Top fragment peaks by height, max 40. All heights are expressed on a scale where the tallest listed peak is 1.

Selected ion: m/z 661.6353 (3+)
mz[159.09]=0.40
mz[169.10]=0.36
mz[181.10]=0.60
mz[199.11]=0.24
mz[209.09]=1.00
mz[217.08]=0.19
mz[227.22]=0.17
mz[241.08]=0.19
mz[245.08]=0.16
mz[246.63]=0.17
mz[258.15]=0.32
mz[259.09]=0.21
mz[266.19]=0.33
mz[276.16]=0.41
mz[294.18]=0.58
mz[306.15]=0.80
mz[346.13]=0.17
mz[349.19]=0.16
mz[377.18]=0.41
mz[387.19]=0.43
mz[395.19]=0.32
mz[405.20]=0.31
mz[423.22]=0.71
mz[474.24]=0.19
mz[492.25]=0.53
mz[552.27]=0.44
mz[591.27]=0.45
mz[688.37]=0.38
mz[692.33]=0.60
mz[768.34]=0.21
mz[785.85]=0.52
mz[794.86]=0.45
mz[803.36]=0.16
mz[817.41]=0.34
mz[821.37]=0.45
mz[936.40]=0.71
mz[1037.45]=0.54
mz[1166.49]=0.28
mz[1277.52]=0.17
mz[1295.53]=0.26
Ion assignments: 276.16 -> y(2), 405.20 -> y(3), 591.27 -> y(4), 692.33 -> y(5), 821.37 -> y(6), 936.40 -> y(7), 1037.45 -> y(8), 1166.49 -> y(9), 1295.53 -> y(10), 794.86 -> y(13)(2+), 395.19 -> b(4), 492.25 -> b(5), 688.37 -> b(7), 817.41 -> b(8), 258.15 -> y(2)-18, 387.19 -> y(3)-18, 803.36 -> y(6)-18, 1277.52 -> y(10)-18, 785.85 -> y(13)-18(2+), 209.09 -> b(2)-18, 306.15 -> b(3)-18, 377.18 -> b(4)-18, 474.24 -> b(5)-18, 199.11 -> a(2), 169.10 -> int PA, 217.08 -> int TD, 241.08 -> int EE-18, 245.08 -> int DE, 259.09 -> int EE, 294.18 -> int PPV, 346.13 -> int ETD, 423.22 -> int PPVE, 552.27 -> int PPVEE, 159.09 -> W immonium
Assignment: EPPAPPVEETDETWEEK
Confidence: very strong, 99%
Elemental formula: C87H127N19O34; Calculated mass: 1981.8793 Da; Mass error: +2.4 ppm; Explained intensity: 89%; Bond coverage: 11 of 16; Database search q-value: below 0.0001

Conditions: Derived from Danio rerio. Enzyme: trypsin. Dissociation method: HCD.